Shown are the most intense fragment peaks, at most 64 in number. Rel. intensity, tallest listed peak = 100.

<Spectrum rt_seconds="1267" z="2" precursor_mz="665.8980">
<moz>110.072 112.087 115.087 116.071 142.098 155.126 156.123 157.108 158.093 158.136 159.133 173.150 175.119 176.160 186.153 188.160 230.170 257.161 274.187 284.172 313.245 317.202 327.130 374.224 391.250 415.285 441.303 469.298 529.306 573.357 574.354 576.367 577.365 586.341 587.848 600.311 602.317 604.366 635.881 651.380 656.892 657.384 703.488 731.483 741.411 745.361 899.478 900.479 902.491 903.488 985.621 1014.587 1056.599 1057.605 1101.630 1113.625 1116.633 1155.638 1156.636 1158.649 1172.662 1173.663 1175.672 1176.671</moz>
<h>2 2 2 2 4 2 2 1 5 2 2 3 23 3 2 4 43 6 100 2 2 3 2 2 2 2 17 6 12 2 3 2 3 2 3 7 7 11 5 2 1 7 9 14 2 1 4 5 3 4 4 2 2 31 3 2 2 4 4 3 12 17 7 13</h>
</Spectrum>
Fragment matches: 175.119 y1, 274.187 y2, 600.311 y6, 1014.587 y8, 317.202 b1, 374.224 b2, 731.483 b3, 1057.605 b7, 529.306 b7^2+, 157.108 y1-H2O, 158.093 y1-NH3, 257.161 y2-NH3, 703.488 a3, 656.892 precursor-H2O^2+, 657.384 precursor-NH3^2+, 327.130 int(PGGD), 415.285 int(GK[TMT6plex]), 112.087 Imm-R-NH3, 230.170 tag ion
Best match: [TMT6plex]-SGK[TMT6plex]PGGDVR - very strong, 99%
Source protein: Succinyl-CoA:3-ketoacid coenzyme A transferase 1, mitochondrial (Oxct1, Q9D0K2)
Location: 294-302
Organism: Mus musculus

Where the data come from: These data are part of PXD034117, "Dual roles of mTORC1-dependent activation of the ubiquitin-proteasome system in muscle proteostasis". Sample origin: Mus musculus. Recorded for this sample: material: skeletal muscle. Enzyme used for proteolysis: trypsin. The experiment used Q Exactive HF as its mass spectrometer.